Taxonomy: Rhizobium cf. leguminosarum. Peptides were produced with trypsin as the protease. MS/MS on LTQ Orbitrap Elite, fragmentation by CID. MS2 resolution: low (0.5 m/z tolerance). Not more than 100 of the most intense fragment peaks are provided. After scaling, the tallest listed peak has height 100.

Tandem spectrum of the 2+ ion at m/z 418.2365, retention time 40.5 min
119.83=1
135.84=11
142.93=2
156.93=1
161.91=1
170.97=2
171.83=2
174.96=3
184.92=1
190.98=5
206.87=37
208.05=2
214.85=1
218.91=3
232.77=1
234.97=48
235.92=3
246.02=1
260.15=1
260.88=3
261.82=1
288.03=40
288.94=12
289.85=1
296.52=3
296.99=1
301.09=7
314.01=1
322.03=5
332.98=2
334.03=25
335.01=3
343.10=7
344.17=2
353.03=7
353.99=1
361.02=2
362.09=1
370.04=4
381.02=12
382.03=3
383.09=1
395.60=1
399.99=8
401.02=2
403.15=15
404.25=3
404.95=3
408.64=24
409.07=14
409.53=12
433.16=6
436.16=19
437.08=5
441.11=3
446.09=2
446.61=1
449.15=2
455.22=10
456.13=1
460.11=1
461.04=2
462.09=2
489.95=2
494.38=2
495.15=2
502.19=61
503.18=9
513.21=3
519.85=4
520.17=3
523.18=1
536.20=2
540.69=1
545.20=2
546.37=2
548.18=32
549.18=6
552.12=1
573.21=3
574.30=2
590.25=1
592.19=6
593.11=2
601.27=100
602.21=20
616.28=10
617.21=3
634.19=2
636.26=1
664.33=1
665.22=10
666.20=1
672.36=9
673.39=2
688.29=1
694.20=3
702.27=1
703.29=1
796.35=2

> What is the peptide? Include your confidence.
1. YAVVDLR (0.99)

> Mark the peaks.
  601.27 y5
  502.19 y4
  234.97 b2
  288.03 y2
  206.87 a2
  548.18 b5
  334.03 b3
  602.21 y5 13C
  403.15 y3
  409.07 parent-H2O(2+)
  672.36 y6
  503.18 y4 13C
  301.09 y5(2+)
  433.16 b4
  549.18 b5 13C
  174.96 y1
  520.17 a5
  404.25 y3 13C
  673.39 y6 13C

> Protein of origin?
Acid tolerance regulatory protein ActR (actR, A0A2K9ZAA0, Rhizobium leguminosarum), residues 80 to 86 (other genes whose proteins hold it: 11).

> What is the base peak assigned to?
At m/z 601.27 the ion is y5, which denotes the last 5 residues (VVDLR), charge 1+.

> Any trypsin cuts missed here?
No missed sites.

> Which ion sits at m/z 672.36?
m/z 672.36 corresponds to y6, i.e. the last 6 residues (AVVDLR), charge 1+.